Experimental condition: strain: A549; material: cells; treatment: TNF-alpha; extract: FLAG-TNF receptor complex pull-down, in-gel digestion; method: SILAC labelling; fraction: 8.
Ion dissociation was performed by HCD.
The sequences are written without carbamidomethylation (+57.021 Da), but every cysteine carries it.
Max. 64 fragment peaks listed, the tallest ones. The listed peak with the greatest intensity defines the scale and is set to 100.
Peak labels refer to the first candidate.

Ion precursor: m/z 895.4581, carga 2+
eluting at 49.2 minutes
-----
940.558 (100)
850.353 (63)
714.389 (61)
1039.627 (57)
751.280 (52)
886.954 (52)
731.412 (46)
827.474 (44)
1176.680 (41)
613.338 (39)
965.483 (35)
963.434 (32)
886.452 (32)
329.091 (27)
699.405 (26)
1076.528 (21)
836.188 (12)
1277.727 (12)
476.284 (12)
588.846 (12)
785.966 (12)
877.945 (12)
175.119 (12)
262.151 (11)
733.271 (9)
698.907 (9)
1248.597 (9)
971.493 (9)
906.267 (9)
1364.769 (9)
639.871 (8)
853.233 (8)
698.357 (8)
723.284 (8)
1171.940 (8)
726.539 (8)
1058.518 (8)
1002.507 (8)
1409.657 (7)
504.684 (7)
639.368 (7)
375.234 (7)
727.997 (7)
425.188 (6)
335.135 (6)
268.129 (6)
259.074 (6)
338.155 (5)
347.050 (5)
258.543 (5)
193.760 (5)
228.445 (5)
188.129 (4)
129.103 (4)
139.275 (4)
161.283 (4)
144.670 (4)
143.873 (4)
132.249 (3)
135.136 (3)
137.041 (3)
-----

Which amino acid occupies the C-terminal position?
R, that is, arginine.

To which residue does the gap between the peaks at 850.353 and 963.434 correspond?
The spacing comes out at 113.081. That corresponds to leucine or isoleucine (L/I), residue mass 113.084.

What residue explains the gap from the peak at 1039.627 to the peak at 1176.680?
The gap equals 137.053 and corresponds to histidine (H), which has a residue mass of 137.059.

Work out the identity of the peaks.
ion	m/z
y1	175.119
y2	262.151
y3	375.234
y4	476.284
y5	613.338
y6	714.389
y7	827.474
y8	940.558
y9	1039.627
y10	1176.680
y10++	588.846
y11	1277.727
y11++	639.368
y12	1364.769
y13++	731.412
b3	329.091
b7	751.280
b8	850.353
b9	963.434
b10	1076.528
b7-H2O	733.271
b10-H2O	1058.518
a7	723.284
parent-H2O++	886.452
y11++ M+1	639.871
parent-H2O++ M+1	886.954

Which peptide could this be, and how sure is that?
(pyro)-QGCPSTHVLLTHTISR
Posterior probability: 0.99
Runners-up: n/a